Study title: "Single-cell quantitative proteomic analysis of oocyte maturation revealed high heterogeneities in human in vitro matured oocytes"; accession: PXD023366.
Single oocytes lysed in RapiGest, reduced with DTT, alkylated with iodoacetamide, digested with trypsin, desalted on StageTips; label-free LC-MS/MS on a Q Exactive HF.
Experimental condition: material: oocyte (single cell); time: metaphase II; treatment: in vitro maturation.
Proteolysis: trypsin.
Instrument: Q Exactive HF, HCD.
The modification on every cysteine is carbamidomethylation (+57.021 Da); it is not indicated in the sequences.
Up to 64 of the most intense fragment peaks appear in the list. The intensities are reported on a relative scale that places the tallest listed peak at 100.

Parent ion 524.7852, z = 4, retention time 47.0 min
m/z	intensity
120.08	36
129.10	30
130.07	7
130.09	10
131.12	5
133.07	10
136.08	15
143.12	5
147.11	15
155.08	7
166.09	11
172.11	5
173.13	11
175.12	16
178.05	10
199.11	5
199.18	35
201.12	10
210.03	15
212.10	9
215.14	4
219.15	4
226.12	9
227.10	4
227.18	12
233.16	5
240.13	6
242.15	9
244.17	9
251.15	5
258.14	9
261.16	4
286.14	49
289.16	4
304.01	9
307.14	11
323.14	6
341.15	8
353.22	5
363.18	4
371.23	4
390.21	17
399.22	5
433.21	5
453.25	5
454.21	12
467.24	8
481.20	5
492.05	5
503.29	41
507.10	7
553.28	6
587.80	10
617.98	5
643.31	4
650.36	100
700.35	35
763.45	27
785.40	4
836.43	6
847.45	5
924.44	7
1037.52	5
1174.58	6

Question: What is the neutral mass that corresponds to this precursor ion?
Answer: The neutral mass is 2095.112 Da, from (m/z − 1.00728) × 4.

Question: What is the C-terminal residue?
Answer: Residue: lysine (K).

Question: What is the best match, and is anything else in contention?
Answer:
  ILQATGLPQHLSHFVFCK	99%

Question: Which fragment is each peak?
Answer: [(120.08, "imm F"), (129.10, "y1-H2O"), (130.09, "y1-NH3"), (147.11, "y1"), (199.18, "a2"), (227.18, "b2"), (307.14, "y2"), (363.18, "int(PQH)"), (454.21, "y3"), (467.24, "y11 3+"), (553.28, "y4"), (587.80, "y9 2+"), (643.31, "y10-NH3 2+"), (700.35, "y5"), (785.40, "y13 2+"), (924.44, "y7"), (1037.52, "y8"), (1174.58, "y9")]

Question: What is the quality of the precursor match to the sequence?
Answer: The calculated m/z equals 524.7832; accordingly, the error equals +3.8 ppm.

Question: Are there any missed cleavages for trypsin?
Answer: No site was missed.